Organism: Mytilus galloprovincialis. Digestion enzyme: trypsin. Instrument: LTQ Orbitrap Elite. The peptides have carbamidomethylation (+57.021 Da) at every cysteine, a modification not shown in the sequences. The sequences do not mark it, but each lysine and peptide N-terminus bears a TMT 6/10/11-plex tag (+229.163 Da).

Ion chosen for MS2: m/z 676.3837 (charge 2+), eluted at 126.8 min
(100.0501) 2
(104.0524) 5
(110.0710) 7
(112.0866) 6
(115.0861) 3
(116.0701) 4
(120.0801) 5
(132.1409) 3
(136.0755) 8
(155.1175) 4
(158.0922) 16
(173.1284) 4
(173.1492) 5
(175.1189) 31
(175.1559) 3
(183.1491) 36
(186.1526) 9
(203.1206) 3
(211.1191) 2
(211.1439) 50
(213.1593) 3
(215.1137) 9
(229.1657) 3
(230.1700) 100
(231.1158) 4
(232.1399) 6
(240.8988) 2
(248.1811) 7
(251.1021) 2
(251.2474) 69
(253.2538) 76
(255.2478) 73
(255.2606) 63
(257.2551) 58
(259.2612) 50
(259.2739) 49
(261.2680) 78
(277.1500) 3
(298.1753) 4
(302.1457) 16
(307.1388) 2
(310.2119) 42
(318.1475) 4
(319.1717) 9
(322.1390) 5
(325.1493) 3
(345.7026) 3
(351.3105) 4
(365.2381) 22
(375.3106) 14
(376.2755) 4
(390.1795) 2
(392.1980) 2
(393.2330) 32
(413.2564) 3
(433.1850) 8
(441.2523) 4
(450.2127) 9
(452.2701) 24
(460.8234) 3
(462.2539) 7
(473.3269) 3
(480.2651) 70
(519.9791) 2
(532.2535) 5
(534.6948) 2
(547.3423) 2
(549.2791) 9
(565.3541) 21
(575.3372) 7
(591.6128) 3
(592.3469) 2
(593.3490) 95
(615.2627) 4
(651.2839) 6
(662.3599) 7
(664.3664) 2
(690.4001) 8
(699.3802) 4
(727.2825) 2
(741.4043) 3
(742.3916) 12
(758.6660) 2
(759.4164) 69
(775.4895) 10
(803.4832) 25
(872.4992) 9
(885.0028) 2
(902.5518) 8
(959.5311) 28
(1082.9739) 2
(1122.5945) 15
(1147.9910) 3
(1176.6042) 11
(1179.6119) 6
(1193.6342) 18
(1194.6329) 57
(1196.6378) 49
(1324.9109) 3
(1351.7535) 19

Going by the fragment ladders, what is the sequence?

Precursor at m/z 676.3837 and 2+, hence neutral mass 1350.753 Da.

y series, C-terminal end first, starting from the mass of water plus a proton (19.018):
y1 175.1189: +156.1011 = R
y2 232.1399: +57.0210 = G
y3 319.1717: +87.0318 = S
y4 450.2127: +131.0410 = M
y5 549.2791: +99.0664 = V
y6 662.3599: +113.0808 = L/I
y7 759.4164: +97.0565 = P
y8 872.4992: +113.0828 = L/I
y9 959.5311: +87.0319 = S
The gap from the last y ion to the whole peptide (MH+) is 392.23, which corresponds to Y with the terminal +229.16

b ions in order from the N-terminus, measured from a proton (1.007):
b1 393.2330: +392.2257 = Y with the terminal +229.16
b2 480.2651: +87.0321 = S
b3 593.3490: +113.0839 = L/I
b4 690.4001: +97.0511 = P
b5 803.4832: +113.0831 = L/I
b6 902.5518: +99.0686 = V

For the matched peptide, YSIPIVMSGR, the calculated mass is 1350.753 Da. Caveat: nothing in these steps tells L from I.

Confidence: 99%
Peak annotations: {"175.12": "y1 +R", "232.14": "y2 +G", "319.17": "y3 +S", "450.21": "y4 +M", "549.28": "y5 +V", "662.36": "y6 +I", "759.42": "y7 +P", "872.50": "y8 +I", "959.53": "y9 +S", "393.23": "b1 +Y", "480.27": "b2 +S", "593.35": "b3 +I", "690.40": "b4 +P", "803.48": "b5 +I", "902.55": "b6 +V", "158.09": "y1-NH3", "215.11": "y2-NH3", "302.15": "y3-NH3", "433.19": "y4-NH3", "532.25": "y5-NH3", "741.40": "y7-H2O", "742.39": "y7-NH3", "462.25": "b2-H2O", "575.34": "b3-H2O", "365.24": "a1", "452.27": "a2", "565.35": "a3", "775.49": "a5", "1351.75": "prec", "298.18": "int. SIP", "310.21": "int. PIV", "318.15": "int. VMS", "441.25": "int. PIVM", "104.05": "Imm-M", "112.09": "Imm-R-NH3", "136.08": "Imm-Y", "230.17": "whole tag"}